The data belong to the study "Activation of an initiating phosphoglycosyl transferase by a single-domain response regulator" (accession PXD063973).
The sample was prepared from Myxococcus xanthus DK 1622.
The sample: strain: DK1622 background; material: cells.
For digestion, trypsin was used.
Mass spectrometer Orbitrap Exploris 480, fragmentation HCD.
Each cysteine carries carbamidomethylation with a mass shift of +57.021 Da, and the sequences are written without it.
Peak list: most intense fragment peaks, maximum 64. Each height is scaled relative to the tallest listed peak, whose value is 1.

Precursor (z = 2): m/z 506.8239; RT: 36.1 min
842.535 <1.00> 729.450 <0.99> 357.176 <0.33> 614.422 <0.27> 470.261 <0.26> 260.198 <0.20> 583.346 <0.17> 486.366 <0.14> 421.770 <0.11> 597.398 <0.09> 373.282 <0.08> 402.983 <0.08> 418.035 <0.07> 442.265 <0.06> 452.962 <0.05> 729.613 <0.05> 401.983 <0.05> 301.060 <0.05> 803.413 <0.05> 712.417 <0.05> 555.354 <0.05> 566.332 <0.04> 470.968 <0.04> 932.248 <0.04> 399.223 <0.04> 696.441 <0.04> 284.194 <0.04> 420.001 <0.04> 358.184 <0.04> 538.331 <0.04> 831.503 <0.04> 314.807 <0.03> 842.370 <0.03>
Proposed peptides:
1. GLLDQLLLK (prob. 99%)
Molecular formula: C47H85N11O13; Monoisotopic mass: 1011.6328 Da; Mass error: +0.4 ppm; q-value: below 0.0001; Protein: Tryptophan halogenase (MXAN_1285, Q1DCT1); Precursor neutral mass: 1011.633 Da
Assignments: y7 at 842.535, y6 at 729.450, internal LDQ at 357.176, y5 at 614.422, internal LLDQ at 470.261, y2 at 260.198, y4 at 486.366, y7^2 at 421.770, y5-NH3 at 597.398, y3 at 373.282, y6-NH3 at 712.417, b4 at 399.223, b3 at 284.194